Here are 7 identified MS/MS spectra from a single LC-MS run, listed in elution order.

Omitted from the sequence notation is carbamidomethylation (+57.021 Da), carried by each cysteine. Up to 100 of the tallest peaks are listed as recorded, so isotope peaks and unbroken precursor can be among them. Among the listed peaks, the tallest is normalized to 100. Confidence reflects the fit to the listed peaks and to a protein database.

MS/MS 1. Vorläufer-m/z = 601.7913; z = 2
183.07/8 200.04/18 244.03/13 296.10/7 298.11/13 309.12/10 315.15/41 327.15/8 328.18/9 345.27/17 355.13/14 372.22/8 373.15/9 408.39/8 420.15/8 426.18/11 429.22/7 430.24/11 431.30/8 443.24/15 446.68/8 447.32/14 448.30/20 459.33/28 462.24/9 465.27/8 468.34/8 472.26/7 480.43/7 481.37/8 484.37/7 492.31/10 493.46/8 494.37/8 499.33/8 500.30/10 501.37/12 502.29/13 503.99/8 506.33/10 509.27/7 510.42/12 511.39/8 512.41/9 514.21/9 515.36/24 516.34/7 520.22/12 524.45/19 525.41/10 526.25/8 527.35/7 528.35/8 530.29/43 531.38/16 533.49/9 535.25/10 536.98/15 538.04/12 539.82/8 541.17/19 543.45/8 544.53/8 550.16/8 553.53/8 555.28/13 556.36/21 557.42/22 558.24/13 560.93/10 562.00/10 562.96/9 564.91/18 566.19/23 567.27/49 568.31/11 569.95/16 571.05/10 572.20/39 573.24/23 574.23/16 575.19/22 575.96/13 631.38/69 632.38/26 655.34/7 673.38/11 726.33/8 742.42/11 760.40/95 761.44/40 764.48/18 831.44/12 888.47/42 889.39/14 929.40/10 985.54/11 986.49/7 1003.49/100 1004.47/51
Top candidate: AQDGAETANAVR (confident, 99%)
Matched intensity: 48%
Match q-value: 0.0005
Assignments: b2-NH3 = 183.07 | b2 = 200.04 | b3-NH3 = 298.11 | b3 = 315.15 | y3-NH3 = 328.18 | y3 = 345.27 | b4-NH3 = 355.13 | b4 = 372.22 | b5-NH3 = 426.18 | b5 = 443.24 | y4 = 459.33 | y10(2+) = 502.29 | y5 = 530.29 | y5 M+1 = 531.38 | b6 = 572.20 | y6 = 631.38 | y6 M+1 = 632.38 | b7-H2O = 655.34 | b7 = 673.38 | b8-H2O = 726.33 | y7-H2O = 742.42 | y7 = 760.40 | y7 M+1 = 761.44 | y8 = 831.44 | y9 = 888.47 | y9 M+1 = 889.39 | b10 = 929.40 | y10 = 1003.49 | y10 M+1 = 1004.47

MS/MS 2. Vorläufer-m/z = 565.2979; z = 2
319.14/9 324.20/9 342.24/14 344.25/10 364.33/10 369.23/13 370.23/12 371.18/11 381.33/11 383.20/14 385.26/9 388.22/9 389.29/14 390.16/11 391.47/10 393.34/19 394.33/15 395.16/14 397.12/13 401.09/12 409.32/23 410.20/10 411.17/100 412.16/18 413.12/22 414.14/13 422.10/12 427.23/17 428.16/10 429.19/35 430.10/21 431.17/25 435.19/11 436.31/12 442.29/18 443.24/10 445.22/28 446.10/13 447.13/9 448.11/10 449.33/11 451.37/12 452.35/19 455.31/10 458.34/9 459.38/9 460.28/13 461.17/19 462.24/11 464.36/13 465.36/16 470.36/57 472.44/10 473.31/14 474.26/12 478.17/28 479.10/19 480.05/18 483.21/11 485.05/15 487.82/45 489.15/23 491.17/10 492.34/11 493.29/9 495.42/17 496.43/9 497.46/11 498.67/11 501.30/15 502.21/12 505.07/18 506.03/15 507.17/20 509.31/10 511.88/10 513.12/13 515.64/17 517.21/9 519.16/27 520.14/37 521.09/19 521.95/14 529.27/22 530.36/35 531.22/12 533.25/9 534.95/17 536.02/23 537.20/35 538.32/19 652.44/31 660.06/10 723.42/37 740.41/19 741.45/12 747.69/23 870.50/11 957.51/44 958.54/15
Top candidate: TASFAVTAAYK (confident, 99%)
Matched intensity: 12%
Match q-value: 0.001
Assignments: y3 = 381.33 | b4-H2O = 389.29 | y4 = 452.35 | b5 = 478.17 | y6 = 652.44 | y7 = 723.42 | y8 = 870.50 | y9 = 957.51 | y9 M+1 = 958.54

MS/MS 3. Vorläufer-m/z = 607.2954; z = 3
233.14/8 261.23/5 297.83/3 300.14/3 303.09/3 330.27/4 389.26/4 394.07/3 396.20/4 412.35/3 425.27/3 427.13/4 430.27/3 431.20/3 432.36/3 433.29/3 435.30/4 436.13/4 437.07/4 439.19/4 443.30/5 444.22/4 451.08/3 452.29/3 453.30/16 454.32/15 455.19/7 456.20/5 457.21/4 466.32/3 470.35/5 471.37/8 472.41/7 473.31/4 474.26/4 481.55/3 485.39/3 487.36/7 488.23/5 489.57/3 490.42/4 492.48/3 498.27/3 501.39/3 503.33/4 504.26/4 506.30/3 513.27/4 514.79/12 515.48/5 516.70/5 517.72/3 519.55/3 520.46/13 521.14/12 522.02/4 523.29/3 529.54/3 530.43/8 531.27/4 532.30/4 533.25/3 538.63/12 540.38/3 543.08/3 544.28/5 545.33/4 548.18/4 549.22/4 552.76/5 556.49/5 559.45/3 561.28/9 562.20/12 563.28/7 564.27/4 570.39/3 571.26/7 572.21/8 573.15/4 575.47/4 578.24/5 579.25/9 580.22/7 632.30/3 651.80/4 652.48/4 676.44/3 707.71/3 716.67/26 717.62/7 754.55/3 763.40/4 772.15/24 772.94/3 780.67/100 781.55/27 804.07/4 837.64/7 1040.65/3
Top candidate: FIQENLDRQDEAWR (confident, 99%)
Matched intensity: 26%
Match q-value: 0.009
Assignments: b2 = 261.23 | b3 = 389.26 | y12-H2O(3+) = 514.79 | y8(2+) = 538.63 | y4 = 561.28 | b5 = 632.30 | y11(2+) = 716.67 | y12(2+) = 780.67

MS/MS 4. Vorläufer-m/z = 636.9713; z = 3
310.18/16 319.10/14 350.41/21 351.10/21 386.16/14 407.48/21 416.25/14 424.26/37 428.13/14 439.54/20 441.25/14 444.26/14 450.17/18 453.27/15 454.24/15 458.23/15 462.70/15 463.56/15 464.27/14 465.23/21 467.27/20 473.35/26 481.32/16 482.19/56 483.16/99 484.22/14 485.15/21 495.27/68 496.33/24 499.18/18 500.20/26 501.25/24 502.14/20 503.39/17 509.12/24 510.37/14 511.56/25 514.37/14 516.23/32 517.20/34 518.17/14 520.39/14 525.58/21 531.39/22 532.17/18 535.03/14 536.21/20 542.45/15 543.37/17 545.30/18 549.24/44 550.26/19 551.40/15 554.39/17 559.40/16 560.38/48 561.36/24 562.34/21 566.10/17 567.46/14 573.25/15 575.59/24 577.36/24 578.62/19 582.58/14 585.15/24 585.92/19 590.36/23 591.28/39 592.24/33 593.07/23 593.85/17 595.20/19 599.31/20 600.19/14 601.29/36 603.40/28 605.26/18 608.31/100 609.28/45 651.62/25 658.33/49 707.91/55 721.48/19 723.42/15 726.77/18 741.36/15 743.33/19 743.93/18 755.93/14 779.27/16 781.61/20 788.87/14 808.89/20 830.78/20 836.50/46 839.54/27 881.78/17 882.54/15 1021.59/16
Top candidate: ACTPDLTEGQDLLANYK (confident, 99%)
Matched intensity: 30%
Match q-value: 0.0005
Assignments: y2 = 310.18 | y3 = 424.26 | b9(2+) = 473.35 | y8(2+) = 483.16 | y4 = 495.27 | y4 M+1 = 496.33 | b5 = 545.30 | y5-H2O = 590.36 | y5 = 608.31 | y5 M+1 = 609.28 | b6 = 658.33 | b13(2+) = 707.91 | y6 = 721.48 | b7-H2O = 741.36 | b14(2+) = 743.33 | y7 = 836.50 | y15(2+) = 839.54 | y9 = 1021.59

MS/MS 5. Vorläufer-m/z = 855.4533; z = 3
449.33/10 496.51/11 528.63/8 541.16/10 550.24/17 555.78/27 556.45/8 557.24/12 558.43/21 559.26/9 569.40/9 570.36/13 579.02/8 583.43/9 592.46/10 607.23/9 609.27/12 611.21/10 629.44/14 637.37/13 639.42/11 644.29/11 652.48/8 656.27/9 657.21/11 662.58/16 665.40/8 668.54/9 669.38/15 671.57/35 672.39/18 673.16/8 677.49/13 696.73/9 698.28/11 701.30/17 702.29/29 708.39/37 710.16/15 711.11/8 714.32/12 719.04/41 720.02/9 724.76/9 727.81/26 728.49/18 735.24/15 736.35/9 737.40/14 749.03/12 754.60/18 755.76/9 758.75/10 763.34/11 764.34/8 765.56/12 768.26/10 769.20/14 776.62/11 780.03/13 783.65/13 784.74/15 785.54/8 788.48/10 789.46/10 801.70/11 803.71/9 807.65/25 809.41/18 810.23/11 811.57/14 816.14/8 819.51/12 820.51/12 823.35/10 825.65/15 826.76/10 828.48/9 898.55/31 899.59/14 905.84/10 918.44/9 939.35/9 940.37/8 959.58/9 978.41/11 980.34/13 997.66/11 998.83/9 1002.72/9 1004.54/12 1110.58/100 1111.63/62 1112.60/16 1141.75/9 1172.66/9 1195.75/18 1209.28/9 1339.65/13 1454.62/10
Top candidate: NSWKPALTVTGADLPDPATAGNVIR (confident, 99%)
Matched intensity: 26%
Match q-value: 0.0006
Assignments: y5 = 558.43 | y5 M+1 = 559.26 | y6 = 629.44 | b13(2+) = 671.57 | b14-H2O(2+) = 719.04 | b15(2+) = 776.62 | y16(2+) = 784.74 | y8 = 801.70 | y9 or b8 = 898.55 | b9 = 997.66 | y11 = 1110.58 | y11 M+1 = 1111.63 | b24(2+) = 1195.75

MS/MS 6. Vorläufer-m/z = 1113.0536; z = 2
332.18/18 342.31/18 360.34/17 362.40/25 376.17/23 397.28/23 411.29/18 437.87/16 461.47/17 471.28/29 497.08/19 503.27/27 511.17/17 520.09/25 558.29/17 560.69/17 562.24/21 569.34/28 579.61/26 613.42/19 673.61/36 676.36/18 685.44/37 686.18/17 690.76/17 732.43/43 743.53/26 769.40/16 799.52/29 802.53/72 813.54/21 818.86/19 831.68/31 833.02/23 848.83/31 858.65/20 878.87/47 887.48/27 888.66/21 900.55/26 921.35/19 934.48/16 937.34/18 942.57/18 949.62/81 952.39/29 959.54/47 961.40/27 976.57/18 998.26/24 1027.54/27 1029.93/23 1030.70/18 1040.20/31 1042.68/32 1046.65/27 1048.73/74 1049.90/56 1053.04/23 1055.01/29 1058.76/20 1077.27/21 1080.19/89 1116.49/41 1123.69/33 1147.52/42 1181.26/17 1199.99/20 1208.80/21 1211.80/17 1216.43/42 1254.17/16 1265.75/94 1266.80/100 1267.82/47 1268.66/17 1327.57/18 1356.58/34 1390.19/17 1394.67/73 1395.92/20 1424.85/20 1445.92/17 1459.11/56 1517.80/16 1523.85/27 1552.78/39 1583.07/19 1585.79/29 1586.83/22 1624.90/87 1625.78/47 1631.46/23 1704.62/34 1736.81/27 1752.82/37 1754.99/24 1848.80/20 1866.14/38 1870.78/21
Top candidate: YPVLQTEEGCVFESNAILR (confident, 99%)
Matched intensity: 31%
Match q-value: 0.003
Assignments: b3-H2O = 342.31 | b3 = 360.34 | y6 = 673.61 | b6-NH3 = 685.44 | y7 = 802.53 | b7-H2O = 813.54 | b7 = 831.68 | b8-H2O = 942.57 | y8 = 949.62 | y9 = 1048.73 | y9 M+1 = 1049.90 | y10 = 1208.80 | y11 = 1265.75 | y12 = 1394.67 | y13 = 1523.85 | b13 = 1552.78 | y14 = 1624.90 | y14 M+1 = 1625.78 | b15-NH3 = 1736.81 | y15 = 1752.82 | y16 = 1866.14

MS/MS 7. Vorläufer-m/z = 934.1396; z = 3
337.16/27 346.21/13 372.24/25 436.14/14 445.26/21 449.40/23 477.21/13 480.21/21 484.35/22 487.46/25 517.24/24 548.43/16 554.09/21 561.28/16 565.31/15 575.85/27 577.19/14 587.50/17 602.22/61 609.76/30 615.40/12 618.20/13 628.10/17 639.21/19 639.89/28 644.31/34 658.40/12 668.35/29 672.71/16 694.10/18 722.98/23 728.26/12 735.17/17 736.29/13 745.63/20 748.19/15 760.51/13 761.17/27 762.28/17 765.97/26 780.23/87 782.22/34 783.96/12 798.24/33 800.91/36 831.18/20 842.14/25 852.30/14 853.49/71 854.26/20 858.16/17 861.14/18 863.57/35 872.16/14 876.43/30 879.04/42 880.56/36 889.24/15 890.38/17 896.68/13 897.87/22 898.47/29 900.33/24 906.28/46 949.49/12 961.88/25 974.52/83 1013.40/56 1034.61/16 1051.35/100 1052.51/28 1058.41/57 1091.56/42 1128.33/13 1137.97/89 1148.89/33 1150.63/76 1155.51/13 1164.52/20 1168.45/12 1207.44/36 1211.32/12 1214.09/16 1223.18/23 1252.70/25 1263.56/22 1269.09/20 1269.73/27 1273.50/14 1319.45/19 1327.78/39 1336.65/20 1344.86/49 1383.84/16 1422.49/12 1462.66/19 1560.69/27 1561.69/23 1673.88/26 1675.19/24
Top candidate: IPDVEDAIPVSQSLWVDGNYDVLQK (fairly confident, 90%)
Matched intensity: 23%
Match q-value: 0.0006
Assignments: b5 = 554.09 | y10(2+) = 575.85 | y5 = 602.22 | b8 = 853.49 | y15(2+) = 876.43 | y17(2+) = 974.52 | y9 = 1051.35 | y9 M+1 = 1052.51 | y10 = 1150.63 | b22(2+) = 1207.44 | b23(2+) = 1263.56 | b24(2+) = 1327.78 | y11 = 1336.65

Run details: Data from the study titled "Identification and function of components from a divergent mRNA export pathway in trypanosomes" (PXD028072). Organism of origin: Trypanosoma cruzi Dm28c. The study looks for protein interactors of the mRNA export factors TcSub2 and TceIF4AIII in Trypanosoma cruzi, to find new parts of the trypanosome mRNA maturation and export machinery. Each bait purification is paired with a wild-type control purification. Affinity-purified proteins were run into 4–12% NuPAGE gel, silver-stained, excised and digested in-gel with trypsin; peptides were analysed by nano LC-MS/MS on C18 with an Orbitrap (data-dependent CID). Recorded for this sample: strain: Dm28c; genotype: wild type. Digestion protease: trypsin. Acquisition instrument: LTQ Orbitrap XL ETD. Low-resolution MS/MS; allow 0.5 m/z on fragment masses.